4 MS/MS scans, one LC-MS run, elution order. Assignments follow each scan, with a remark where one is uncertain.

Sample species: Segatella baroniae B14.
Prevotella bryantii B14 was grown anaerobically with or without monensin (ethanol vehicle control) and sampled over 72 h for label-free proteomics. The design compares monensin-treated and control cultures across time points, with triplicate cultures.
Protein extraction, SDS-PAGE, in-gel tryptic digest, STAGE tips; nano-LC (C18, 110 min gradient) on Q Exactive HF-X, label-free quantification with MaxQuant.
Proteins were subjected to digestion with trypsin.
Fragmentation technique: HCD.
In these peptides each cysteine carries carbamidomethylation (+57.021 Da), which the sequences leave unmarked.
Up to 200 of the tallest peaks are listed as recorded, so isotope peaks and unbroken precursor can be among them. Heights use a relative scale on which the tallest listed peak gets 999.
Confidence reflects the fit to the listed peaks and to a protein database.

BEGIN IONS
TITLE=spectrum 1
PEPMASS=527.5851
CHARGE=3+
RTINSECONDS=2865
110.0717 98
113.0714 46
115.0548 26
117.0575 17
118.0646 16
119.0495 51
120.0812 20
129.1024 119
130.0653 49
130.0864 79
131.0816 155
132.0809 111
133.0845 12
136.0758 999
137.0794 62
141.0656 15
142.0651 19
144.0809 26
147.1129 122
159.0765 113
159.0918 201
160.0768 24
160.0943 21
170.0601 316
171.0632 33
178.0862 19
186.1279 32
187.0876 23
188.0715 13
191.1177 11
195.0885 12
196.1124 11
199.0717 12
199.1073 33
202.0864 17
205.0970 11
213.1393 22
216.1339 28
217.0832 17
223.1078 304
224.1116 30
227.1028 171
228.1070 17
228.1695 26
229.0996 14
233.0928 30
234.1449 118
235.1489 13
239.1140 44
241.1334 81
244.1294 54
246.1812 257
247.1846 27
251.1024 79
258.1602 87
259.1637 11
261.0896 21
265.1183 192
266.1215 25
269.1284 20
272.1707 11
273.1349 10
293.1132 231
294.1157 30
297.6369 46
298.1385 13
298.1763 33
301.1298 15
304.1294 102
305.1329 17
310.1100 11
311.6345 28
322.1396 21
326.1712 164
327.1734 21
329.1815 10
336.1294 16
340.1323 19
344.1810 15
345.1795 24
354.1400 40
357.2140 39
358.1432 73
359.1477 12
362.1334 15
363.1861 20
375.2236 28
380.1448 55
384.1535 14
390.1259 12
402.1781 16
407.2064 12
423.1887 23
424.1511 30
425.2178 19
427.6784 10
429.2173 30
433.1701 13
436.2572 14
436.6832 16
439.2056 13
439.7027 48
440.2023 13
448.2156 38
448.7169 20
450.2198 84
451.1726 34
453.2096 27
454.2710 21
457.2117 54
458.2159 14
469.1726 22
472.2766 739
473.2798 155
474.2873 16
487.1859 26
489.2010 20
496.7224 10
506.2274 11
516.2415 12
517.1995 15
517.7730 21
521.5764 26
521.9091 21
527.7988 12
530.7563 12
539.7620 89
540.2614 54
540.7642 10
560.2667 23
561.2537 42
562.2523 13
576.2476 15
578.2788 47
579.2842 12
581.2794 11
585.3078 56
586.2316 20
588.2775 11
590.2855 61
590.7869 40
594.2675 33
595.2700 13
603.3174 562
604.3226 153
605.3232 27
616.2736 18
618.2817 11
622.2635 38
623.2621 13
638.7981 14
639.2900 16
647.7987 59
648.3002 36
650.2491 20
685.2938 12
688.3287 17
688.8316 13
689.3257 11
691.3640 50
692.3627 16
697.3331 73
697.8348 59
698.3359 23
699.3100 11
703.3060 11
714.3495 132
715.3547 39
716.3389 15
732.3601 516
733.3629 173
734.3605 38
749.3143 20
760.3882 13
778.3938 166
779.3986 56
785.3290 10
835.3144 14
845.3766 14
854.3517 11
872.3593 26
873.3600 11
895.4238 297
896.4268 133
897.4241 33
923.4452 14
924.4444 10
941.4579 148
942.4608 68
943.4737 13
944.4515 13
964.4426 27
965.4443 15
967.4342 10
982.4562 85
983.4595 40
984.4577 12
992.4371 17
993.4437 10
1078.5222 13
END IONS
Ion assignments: 147.1129 [y1]; 234.1449 [y2]; 363.1861 [y3]; 450.2198 [y4]; 578.2788 [y5]; 691.3640 [y6]; 778.3938 [y7]; 941.4579 [y8]; 1078.5222 [y9]; 539.7620 [y9^2]; 590.2855 [y10^2]; 647.7987 [y11^2]; 697.3331 [y12^2]; 639.2900 [b5]; 129.1024 [y1-H2O]; 130.0864 [y1-NH3]; 216.1339 [y2-H2O]; 345.1795 [y3-H2O]; 560.2667 [y5-H2O]; 561.2537 [y5-NH3]; 760.3882 [y7-H2O]; 923.4452 [y8-H2O]; 530.7563 [y9-H2O^2]; 581.2794 [y10-H2O^2]; 638.7981 [y11-H2O^2]; 688.3287 [y12-H2O^2]; 258.1602 [a2]; 521.5764 [p-NH3^3]; 329.1815 [internal SLQ]; 336.1294 [internal DTH-H2O]; 354.1400 [internal DTH]; 402.1781 [internal THY]; 453.2096 [internal VDTH]; 110.0717 [immonium H]; 136.0758 [immonium Y]; 159.0918 [immonium W]; 137.0794 [immonium Y isotope]; 160.0943 [immonium W isotope]; 235.1489 [y2 isotope]; 259.1637 [a2 isotope]; 521.9091 [p-NH3^3 isotope]; 540.2614 [y9^2 isotope]; 540.7642 [y9^2 2nd isotope]; 562.2523 [y5-NH3 isotope]; 579.2842 [y5 isotope]; 590.7869 [y10^2 isotope]; 648.3002 [y11^2 isotope]; 688.8316 [y12-H2O^2 isotope]; 692.3627 [y6 isotope]; 697.8348 [y12^2 isotope]; 698.3359 [y12^2 2nd isotope]; 779.3986 [y7 isotope]; 924.4444 [y8-H2O isotope]; 942.4608 [y8 isotope]
Interpretation: WVDTHYSLQSESK at M+1 - 99%
Modified residues: none | Calculated monoisotopic mass: 1578.7314 Da | Backbone bonds with an ion: 12 of 12 | Stretches of unproven order: none

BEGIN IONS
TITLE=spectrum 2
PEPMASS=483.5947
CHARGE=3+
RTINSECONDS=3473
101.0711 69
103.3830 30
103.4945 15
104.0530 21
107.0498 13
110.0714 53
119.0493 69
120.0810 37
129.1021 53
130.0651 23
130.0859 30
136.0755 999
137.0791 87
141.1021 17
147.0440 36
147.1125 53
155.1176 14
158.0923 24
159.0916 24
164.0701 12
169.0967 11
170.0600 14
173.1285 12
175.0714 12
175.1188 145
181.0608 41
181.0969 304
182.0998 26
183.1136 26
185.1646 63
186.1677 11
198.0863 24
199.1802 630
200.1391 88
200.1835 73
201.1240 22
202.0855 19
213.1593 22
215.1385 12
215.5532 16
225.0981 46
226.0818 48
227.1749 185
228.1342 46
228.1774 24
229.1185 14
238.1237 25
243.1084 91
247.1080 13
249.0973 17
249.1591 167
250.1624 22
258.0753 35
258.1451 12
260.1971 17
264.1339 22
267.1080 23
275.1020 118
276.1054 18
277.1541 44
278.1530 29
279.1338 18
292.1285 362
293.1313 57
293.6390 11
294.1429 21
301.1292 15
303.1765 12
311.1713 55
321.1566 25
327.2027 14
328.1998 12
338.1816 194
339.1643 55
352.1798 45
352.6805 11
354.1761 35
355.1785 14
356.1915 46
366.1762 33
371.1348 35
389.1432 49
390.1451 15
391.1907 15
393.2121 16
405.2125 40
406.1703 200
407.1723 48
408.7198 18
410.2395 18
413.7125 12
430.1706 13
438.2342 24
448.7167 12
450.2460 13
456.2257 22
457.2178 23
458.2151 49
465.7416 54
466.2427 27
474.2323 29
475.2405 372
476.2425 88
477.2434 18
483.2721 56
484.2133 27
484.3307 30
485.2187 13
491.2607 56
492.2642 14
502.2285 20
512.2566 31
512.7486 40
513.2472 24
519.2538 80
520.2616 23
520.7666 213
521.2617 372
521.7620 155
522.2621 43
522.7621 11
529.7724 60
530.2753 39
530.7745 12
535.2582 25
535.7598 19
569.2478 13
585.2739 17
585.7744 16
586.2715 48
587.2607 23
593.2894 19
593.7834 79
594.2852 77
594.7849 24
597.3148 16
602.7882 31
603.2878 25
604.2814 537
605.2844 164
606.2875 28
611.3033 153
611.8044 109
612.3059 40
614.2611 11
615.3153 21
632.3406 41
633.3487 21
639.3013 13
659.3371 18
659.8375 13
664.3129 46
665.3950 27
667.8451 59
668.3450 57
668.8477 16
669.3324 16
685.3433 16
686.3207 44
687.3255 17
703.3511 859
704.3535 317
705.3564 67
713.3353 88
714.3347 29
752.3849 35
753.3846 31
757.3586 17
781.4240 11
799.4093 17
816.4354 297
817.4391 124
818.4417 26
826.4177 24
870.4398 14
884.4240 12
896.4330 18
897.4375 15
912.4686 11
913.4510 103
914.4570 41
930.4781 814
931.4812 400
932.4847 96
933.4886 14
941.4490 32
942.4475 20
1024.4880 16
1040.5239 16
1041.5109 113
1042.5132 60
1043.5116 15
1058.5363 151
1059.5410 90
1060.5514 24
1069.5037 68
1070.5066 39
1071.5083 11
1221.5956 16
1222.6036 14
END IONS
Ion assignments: 175.1188 [y1]; 338.1816 [y2]; 475.2405 [y3]; 238.1237 [y3^2]; 604.2814 [y4]; 703.3511 [y5]; 352.1798 [y5^2]; 816.4354 [y6]; 408.7198 [y6^2]; 930.4781 [y7]; 465.7416 [y7^2]; 1058.5363 [y8]; 529.7724 [y8^2]; 1221.5956 [y9]; 611.3033 [y9^2]; 667.8451 [y10^2]; 227.1749 [b2]; 632.3406 [b5]; 158.0923 [y1-NH3]; 321.1566 [y2-NH3]; 458.2151 [y3-NH3]; 586.2715 [y4-H2O]; 587.2607 [y4-NH3]; 293.6390 [y4-H2O^2]; 685.3433 [y5-H2O]; 686.3207 [y5-NH3]; 799.4093 [y6-NH3]; 912.4686 [y7-H2O]; 913.4510 [y7-NH3]; 1040.5239 [y8-H2O]; 1041.5109 [y8-NH3]; 520.7666 [y8-H2O^2]; 521.2617 [y8-NH3^2]; 602.7882 [y9-NH3^2]; 659.3371 [y10-NH3^2]; 615.3153 [b5-NH3]; 199.1802 [a2]; 185.1646 [internal IV-CO]; 200.1391 [internal NI-CO]; 201.1240 [internal VE-CO]; 213.1593 [internal IV]; 228.1342 [internal NI]; 229.1185 [internal VE]; 243.1084 [internal QN]; 249.0973 [internal EH-H2O]; 249.1591 [internal LY-CO]; 264.1339 [internal YQ-CO]; 267.1080 [internal EH]; 277.1541 [internal LY]; 292.1285 [internal YQ]; 301.1292 [internal HY]; 327.2027 [internal NIV]; 356.1915 [internal QNI]; 366.1762 [internal VEH]; 405.2125 [internal LYQ]; 406.1703 [internal YQN]; 430.1706 [internal EHY]; 519.2538 [internal LYQN]; 101.0711 [immonium Q]; 110.0714 [immonium H]; 136.0755 [immonium Y]; 137.0791 [immonium Y isotope]; 186.1677 [internal IV-CO isotope]; 200.1835 [a2 isotope]; 228.1774 [b2 isotope]; 250.1624 [internal LY-CO isotope]; 293.1313 [internal YQ isotope]; 294.1429 [y4-H2O^2 isotope]; 352.6805 [y5^2 isotope]; 407.1723 [internal YQN isotope]; 466.2427 [y7^2 isotope]; 476.2425 [y3 isotope]; 477.2434 [y3 2nd isotope]; 520.2616 [internal LYQN isotope]; 521.7620 [y8-NH3^2 isotope]; 522.2621 [y8-NH3^2 2nd isotope]; 522.7621 [y8-NH3^2 3rd isotope]; 530.2753 [y8^2 isotope]; 530.7745 [y8^2 2nd isotope]; 603.2878 [y9-NH3^2 isotope]; 605.2844 [y4 isotope]; 606.2875 [y4 2nd isotope]; 611.8044 [y9^2 isotope]; 612.3059 [y9^2 2nd isotope]; 633.3487 [b5 isotope]; 659.8375 [y10-NH3^2 isotope]; 668.3450 [y10^2 isotope]; 668.8477 [y10^2 2nd isotope]; 687.3255 [y5-NH3 isotope]; 704.3535 [y5 isotope]; 705.3564 [y5 2nd isotope]; 817.4391 [y6 isotope]; 818.4417 [y6 2nd isotope]; 914.4570 [y7-NH3 isotope]; 931.4812 [y7 isotope]; 932.4847 [y7 2nd isotope]; 933.4886 [y7 3rd isotope]; 1042.5132 [y8-NH3 isotope]; 1043.5116 [y8-NH3 2nd isotope]; 1059.5410 [y8 isotope]; 1060.5514 [y8 2nd isotope]; 1222.6036 [y9 isotope]
Interpretation: ILYQNIVEHYR at M+1 - 99%
Modified residues: none | Calculated monoisotopic mass: 1446.7619 Da | Backbone bonds with an ion: 10 of 10 | Stretches of unproven order: none

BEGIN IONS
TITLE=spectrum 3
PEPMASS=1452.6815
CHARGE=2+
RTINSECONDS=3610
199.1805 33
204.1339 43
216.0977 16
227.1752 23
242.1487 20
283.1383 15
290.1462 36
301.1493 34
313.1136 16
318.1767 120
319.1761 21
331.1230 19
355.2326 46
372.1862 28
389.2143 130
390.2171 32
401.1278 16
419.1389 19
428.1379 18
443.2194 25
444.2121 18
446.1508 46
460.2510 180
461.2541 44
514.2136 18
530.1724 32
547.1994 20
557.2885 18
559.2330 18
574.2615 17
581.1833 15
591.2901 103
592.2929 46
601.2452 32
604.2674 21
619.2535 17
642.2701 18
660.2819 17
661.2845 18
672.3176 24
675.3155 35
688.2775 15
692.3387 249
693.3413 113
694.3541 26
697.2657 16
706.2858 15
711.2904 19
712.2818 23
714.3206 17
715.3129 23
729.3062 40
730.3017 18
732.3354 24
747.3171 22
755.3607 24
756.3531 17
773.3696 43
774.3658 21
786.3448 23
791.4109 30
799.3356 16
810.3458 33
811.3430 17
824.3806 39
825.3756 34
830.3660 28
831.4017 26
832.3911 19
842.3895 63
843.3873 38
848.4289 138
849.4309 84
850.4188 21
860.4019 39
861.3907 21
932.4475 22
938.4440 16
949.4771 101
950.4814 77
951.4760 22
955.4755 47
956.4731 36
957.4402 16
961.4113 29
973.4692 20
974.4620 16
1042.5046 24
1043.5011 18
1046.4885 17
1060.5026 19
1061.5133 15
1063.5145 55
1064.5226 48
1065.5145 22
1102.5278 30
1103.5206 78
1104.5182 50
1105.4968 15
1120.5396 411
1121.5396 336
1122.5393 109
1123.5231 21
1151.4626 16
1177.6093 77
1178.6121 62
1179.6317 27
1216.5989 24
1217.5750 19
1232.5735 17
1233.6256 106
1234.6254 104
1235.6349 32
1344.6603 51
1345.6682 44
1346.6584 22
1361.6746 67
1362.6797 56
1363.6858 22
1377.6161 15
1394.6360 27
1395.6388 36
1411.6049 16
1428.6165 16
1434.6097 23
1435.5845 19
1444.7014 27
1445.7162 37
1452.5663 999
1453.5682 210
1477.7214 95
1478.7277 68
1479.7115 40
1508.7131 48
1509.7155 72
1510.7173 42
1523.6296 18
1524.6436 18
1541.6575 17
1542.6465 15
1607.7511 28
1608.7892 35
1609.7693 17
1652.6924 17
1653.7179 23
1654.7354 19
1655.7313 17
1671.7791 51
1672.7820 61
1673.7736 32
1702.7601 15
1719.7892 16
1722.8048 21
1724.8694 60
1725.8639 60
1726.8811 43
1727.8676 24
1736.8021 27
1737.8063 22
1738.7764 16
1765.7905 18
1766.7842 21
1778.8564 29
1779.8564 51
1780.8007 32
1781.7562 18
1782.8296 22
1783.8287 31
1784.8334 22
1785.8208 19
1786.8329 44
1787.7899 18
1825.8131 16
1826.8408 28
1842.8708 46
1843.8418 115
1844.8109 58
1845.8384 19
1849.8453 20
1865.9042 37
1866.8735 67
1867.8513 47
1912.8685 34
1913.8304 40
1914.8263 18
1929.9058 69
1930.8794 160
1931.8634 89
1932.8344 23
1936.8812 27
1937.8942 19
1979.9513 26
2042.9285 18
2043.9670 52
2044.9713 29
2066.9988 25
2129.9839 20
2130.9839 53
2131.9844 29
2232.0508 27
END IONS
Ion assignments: 204.1339 [y2]; 318.1767 [y3]; 389.2143 [y4]; 460.2510 [y5]; 591.2901 [y6]; 692.3387 [y7]; 791.4109 [y8]; 848.4289 [y9]; 949.4771 [y10]; 1063.5145 [y11]; 1120.5396 [y12]; 1233.6256 [y13]; 1361.6746 [y14]; 1508.7131 [y15]; 1671.7791 [y16]; 1786.8329 [y17]; 1843.8418 [y18]; 1930.8794 [y19]; 2043.9670 [y20]; 2130.9839 [y21]; 2232.0508 [y22]; 227.1752 [b2]; 355.2326 [b3]; 557.2885 [b5]; 672.3176 [b6]; 773.3696 [b7]; 860.4019 [b8]; 973.4692 [b9]; 1060.5026 [b10]; 1232.5735 [b12]; 1395.6388 [b13]; 1783.8287 [b16]; 301.1493 [y3-NH3]; 372.1862 [y4-NH3]; 443.2194 [y5-NH3]; 574.2615 [y6-NH3]; 675.3155 [y7-NH3]; 831.4017 [y9-NH3]; 932.4475 [y10-NH3]; 1046.4885 [y11-NH3]; 1102.5278 [y12-H2O]; 1103.5206 [y12-NH3]; 1216.5989 [y13-NH3]; 1344.6603 [y14-NH3]; 1722.8048 [y17-CH4SO]; 1825.8131 [y18-H2O]; 1866.8735 [y19-CH4SO]; 1912.8685 [y19-H2O]; 1913.8304 [y19-NH3]; 957.4402 [y19-NH3^2]; 1979.9513 [y20-CH4SO]; 755.3607 [b7-H2O]; 756.3531 [b7-NH3]; 842.3895 [b8-H2O]; 955.4755 [b9-H2O]; 1042.5046 [b10-H2O]; 1377.6161 [b13-H2O]; 1652.6924 [b15-H2O]; 1653.7179 [b15-NH3]; 1765.7905 [b16-H2O]; 1936.8812 [b18-H2O]; 199.1805 [a2]; 216.0977 [internal QS]; 242.1487 [internal IQ]; 313.1136 [internal QSD-H2O]; 331.1230 [internal QSD]; 419.1389 [internal SDDT]; 444.2121 [internal IQSD]; 446.1508 [internal QSDD]; 390.2171 [y4 isotope]; 461.2541 [y5 isotope]; 592.2929 [y6 isotope]; 693.3413 [y7 isotope]; 774.3658 [b7 isotope]; 843.3873 [b8-H2O isotope]; 849.4309 [y9 isotope]; 950.4814 [y10 isotope]; 956.4731 [b9-H2O isotope]; 1043.5011 [b10-H2O isotope]; 1061.5133 [b10 isotope]; 1064.5226 [y11 isotope]; 1104.5182 [y12-NH3 isotope]; 1121.5396 [y12 isotope]; 1122.5393 [y12 2nd isotope]; 1234.6254 [y13 isotope]; 1235.6349 [y13 2nd isotope]; 1345.6682 [y14-NH3 isotope]; 1362.6797 [y14 isotope]; 1363.6858 [y14 2nd isotope]; 1509.7155 [y15 isotope]; 1510.7173 [y15 2nd isotope]; 1654.7354 [b15-NH3 isotope]; 1655.7313 [b15-NH3 2nd isotope]; 1672.7820 [y16 isotope]; 1673.7736 [y16 2nd isotope]; 1766.7842 [b16-H2O isotope]; 1784.8334 [b16 isotope]; 1914.8263 [y19-NH3 isotope]; 1937.8942 [b18-H2O isotope]; 2044.9713 [y20 isotope]; 2131.9844 [y21 isotope]
Interpretation: IIQSDDTSLSGN(deam)YM(ox)QIGNTGVTMAANGK at M+1 - 65%; alternatively IIQSDDTSLSGNYM(ox)QIGNTGVTMAANGK at M+2 - 25%
Either deamidation, or the instrument picked a heavier isotope.

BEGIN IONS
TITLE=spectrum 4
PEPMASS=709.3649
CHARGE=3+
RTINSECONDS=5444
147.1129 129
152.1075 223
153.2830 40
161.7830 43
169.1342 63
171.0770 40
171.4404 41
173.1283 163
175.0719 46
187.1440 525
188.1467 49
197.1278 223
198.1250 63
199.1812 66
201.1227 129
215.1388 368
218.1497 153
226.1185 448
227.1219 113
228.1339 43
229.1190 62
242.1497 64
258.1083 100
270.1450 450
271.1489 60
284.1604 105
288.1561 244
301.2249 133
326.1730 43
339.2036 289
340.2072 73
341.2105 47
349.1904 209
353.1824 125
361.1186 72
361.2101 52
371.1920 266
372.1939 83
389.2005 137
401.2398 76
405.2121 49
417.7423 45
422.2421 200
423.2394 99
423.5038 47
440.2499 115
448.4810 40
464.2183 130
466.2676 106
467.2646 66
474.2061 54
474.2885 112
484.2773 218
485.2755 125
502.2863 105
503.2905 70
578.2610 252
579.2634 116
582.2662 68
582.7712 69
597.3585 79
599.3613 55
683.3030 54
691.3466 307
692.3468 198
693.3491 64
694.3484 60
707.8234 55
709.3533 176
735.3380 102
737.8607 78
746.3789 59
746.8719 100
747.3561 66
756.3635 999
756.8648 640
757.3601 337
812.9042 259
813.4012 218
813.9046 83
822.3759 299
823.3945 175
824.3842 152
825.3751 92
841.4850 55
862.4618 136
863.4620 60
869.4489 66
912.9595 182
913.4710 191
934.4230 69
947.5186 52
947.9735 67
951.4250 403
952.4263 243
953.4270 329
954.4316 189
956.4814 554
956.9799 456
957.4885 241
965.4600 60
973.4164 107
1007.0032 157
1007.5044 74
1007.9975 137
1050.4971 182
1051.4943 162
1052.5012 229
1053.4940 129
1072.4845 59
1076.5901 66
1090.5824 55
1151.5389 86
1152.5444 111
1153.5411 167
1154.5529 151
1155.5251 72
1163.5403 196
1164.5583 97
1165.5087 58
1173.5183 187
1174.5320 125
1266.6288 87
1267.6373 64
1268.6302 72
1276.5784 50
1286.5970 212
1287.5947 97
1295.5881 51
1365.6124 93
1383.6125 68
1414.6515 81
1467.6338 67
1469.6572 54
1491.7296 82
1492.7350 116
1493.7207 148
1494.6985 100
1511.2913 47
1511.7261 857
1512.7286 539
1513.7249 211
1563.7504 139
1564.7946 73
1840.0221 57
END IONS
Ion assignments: 147.1129 [y1]; 218.1497 [y2]; 349.1904 [y3]; 464.2183 [y4]; 578.2610 [y5]; 691.3466 [y6]; 822.3759 [y7]; 973.4164 [y8]; 1072.4845 [y9]; 1173.5183 [y10]; 1286.5970 [y11]; 1414.6515 [y12]; 1511.7261 [y13]; 756.3635 [y13^2]; 812.9042 [y14^2]; 869.4489 [y15^2]; 912.9595 [y16^2]; 956.4814 [y17^2]; 1007.0032 [y18^2]; 215.1388 [b2]; 389.2005 [b4]; 502.2863 [b5]; 201.1227 [y2-NH3]; 1155.5251 [y10-H2O]; 1493.7207 [y13-H2O]; 1494.6985 [y13-NH3]; 747.3561 [y13-H2O^2]; 947.9735 [y17-NH3^2]; 197.1278 [b2-H2O]; 284.1604 [b3-H2O]; 371.1920 [b4-H2O]; 484.2773 [b5-H2O]; 597.3585 [b6-H2O]; 187.1440 [a2]; 361.2101 [a4]; 474.2885 [a5]; 175.0719 [internal SS]; 198.1250 [internal PQ-CO]; 226.1185 [internal PQ]; 228.1339 [internal IN]; 242.1497 [internal QL]; 270.1450 [internal SSI-H2O]; 288.1561 [internal SSI]; 339.2036 [internal IPQ]; 361.1186 [internal NDM]; 401.2398 [internal SSII]; 440.2499 [internal PQLT]; 188.1467 [a2 isotope]; 227.1219 [internal PQ isotope]; 271.1489 [internal SSI-H2O isotope]; 340.2072 [internal IPQ isotope]; 372.1939 [b4-H2O isotope]; 503.2905 [b5 isotope]; 579.2634 [y5 isotope]; 692.3468 [y6 isotope]; 693.3491 [y6 2nd isotope]; 756.8648 [y13^2 isotope]; 757.3601 [y13^2 2nd isotope]; 813.4012 [y14^2 isotope]; 813.9046 [y14^2 2nd isotope]; 956.9799 [y17^2 isotope]; 957.4885 [y17^2 2nd isotope]; 1007.5044 [y18^2 isotope]; 1007.9975 [y18^2 2nd isotope]; 1174.5320 [y10 isotope]; 1287.5947 [y11 isotope]; 1512.7286 [y13 isotope]; 1513.7249 [y13 2nd isotope]
Interpretation: LTSSIIPQLTVEMINDMAK plus a sodium ion in place of a proton (+21.982 Da), site not determined - 90%